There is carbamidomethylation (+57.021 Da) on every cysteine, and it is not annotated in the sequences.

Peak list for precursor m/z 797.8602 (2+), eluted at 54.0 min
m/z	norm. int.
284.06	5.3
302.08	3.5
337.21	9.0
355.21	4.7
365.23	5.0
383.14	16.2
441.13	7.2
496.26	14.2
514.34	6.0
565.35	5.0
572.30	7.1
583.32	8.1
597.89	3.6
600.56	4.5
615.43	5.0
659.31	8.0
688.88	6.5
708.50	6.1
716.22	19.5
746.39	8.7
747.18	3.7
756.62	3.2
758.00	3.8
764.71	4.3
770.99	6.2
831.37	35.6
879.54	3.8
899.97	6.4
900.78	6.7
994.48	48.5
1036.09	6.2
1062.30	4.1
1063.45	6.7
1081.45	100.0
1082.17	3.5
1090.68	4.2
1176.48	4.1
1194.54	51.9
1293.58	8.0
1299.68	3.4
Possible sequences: {"EATVLSYDGSMYMK": "90%", "EATVLSYDGSM[Oxidation]FMK": "5%"}
Modifications: none; Chemical formula: C69H107N15O24S2; Precursor mass error: +0.2 ppm; Explained intensity: 80%; Cleavages seen: 9 of 13
Marked peaks, assuming the first:
b3-H2O: 284.06
b3: 302.08
b4-H2O: 383.14
y3: 441.13
b5-H2O: 496.26
b5: 514.34
y4: 572.30
b6-H2O: 583.32
y10^2: 597.89
y5: 659.31
y12-H2O^2: 688.88
y6: 716.22
b7-H2O: 746.39
y7: 831.37
b8: 879.54
y8: 994.48
y9-H2O: 1063.45
y9: 1081.45
y10-H2O: 1176.48
y10: 1194.54
y11: 1293.58
b12-H2O: 1299.68

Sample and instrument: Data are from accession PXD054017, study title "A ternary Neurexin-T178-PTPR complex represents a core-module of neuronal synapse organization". The study covers Mus musculus and Rattus norvegicus. Experimental condition: material: brain membrane fraction; treatment: affinity purification with anti-NRX1-3; method: Orbitrap Elite, CID top10. Digestion enzyme: trypsin. Fragment tolerance: 0.5 m/z.